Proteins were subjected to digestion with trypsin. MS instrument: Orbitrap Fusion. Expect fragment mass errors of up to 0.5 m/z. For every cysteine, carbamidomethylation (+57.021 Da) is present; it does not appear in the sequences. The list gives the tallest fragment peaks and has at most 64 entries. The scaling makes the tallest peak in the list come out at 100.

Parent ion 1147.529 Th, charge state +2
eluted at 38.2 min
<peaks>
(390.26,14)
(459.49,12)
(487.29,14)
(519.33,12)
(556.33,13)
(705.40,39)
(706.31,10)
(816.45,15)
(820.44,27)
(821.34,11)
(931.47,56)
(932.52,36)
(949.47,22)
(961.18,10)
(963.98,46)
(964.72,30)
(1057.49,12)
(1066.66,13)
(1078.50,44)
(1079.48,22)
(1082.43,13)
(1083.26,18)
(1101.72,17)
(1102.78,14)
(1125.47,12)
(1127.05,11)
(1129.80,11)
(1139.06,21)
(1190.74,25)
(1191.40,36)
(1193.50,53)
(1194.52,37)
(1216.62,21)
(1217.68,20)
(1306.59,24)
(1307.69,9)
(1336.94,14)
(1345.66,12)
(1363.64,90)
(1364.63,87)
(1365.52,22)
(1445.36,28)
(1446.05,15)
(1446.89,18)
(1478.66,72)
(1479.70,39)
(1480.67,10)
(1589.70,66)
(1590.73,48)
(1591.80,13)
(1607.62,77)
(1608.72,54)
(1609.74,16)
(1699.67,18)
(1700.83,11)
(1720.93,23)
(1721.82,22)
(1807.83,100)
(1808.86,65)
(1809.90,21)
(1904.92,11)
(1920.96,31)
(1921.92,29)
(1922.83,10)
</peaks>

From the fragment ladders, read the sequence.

Neutral mass 2293.043 Da (precursor m/z 1147.529, 2+).

y series, C-terminal end first, starting from the mass of water plus a proton (19.018):
y? 390.26: +371.24 = residues left unassigned
y? 519.33: +129.07 = E
y? 705.40: +186.07 = W
y? 820.44: +115.04 = D
y? 949.47: +129.03 = E
y? 1078.50: +129.03 = E
y? 1193.50: +115.00 = D
y? 1306.59: +113.09 = L/I
y? 1363.64: +57.05 = G
y? 1478.66: +115.02 = D
y? 1607.62: +128.96 = E
y? 1720.93: +113.31 = L/I
y? 1807.83: +86.90 = S
y? 1920.96: +113.13 = L/I
Remaining mass between the last y ion and MH+: 373.09 = residues left unassigned

b ladder as read from the N-terminus, with a proton (1.007) as the base:
b? 487.29: +486.28 = residues left unassigned
b? 816.45: +329.16 = residues left unassigned
b? 931.47: +115.02 = D
b? 1101.72: +170.25 = a gap that could be A + V, or G + L/I
b? 1216.62: +114.90 = D
b? 1345.66: +129.04 = E
b? 1589.70: +244.04 = a gap that could be D + E, or F + P, or L/I + M, or M(+15.99) + P
b? 1904.92: +315.22 = a gap that could be E + W
MH+ minus water minus the last b ion: 371.12 = residues left unassigned

Putting the steps together: <373.09>LSLEDGLDEEDWE<371.24>. This is not a full sequence. L is written for L/I.

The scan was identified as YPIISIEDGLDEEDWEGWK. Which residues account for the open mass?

373.09 = YPI (calculated 373.200)
371.24 = GWK (calculated 371.196)
The whole peptide comes to 2293.043 Da, against 2293.043 measured.

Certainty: 99%
Marked peaks: y(3)+ = 390.26, y(4)+ = 519.33, y(5)+ = 705.40, y(6)+ = 820.44, y(7)+ = 949.47, y(8)+ = 1078.50, y(9)+ = 1193.50, y(10)+ = 1306.59, y(11)+ = 1363.64, y(12)+ = 1478.66, y(13)+ = 1607.62, y(14)+ = 1720.93, y(15)+ = 1807.83, y(16)+ = 1920.96, y(16)++ = 961.18, b(4)+ = 487.29, b(7)+ = 816.45, b(8)+ = 931.47, b(10)+ = 1101.72, b(11)+ = 1216.62, b(12)+ = 1345.66, b(14)+ = 1589.70, b(16)+ = 1904.92, b(5)-H2O+ = 556.33, y(5)+ M+1 = 706.31, y(6)+ M+1 = 821.34, b(8)+ M+1 = 932.52, y(8)+ M+1 = 1079.48, b(10)+ M+1 = 1102.78, y(9)+ M+1 = 1194.52, y(10)+ M+1 = 1307.69, y(11)+ M+1 = 1364.63, y(12)+ M+1 = 1479.70, b(14)+ M+1 = 1590.73, y(13)+ M+1 = 1608.72, y(14)+ M+1 = 1721.82, y(15)+ M+1 = 1808.86, y(16)+ M+1 = 1921.92